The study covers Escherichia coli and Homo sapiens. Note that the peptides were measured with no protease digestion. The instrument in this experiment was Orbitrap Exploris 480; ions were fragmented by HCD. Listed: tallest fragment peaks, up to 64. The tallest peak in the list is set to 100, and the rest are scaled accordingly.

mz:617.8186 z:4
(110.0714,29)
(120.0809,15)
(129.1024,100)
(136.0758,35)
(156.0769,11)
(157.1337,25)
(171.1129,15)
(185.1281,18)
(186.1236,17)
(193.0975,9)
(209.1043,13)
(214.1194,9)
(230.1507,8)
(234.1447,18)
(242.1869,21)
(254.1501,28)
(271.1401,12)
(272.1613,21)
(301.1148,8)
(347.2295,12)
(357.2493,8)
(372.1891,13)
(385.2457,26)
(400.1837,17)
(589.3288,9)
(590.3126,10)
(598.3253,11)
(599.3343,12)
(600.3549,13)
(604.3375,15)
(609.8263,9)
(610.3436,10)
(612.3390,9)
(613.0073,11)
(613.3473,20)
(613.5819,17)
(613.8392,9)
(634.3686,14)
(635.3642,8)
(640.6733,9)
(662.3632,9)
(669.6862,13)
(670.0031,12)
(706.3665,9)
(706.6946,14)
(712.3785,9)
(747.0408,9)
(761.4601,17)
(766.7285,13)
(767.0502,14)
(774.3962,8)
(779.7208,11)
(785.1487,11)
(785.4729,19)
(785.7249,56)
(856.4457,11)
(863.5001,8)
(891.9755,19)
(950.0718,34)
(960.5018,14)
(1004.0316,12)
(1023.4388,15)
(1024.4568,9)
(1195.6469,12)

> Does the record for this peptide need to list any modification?
No.

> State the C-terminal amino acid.
Valine, symbol V.

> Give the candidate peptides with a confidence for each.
{"IGYQSHADTATKSGSTTKNRFVV": 0.99}

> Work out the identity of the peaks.
634.37 [y5], 863.50 [y7 +TK], 1195.65 [y11], 598.33 [y11++], 662.36 [y12++ +K], 856.45 [y16++], 891.98 [y17++ +A], 960.50 [y18++ +H], 640.67 [y18+++], 1004.03 [y19++ +S], 669.69 [y19+++], 712.38 [y20+++ +Q], 766.73 [y21+++ +Y], 785.72 [y22+++ +G], 171.11 [b2 +IG], 589.33 [y11-H2O++], 110.07 [immonium H], 120.08 [immonium F], 136.08 [immonium Y]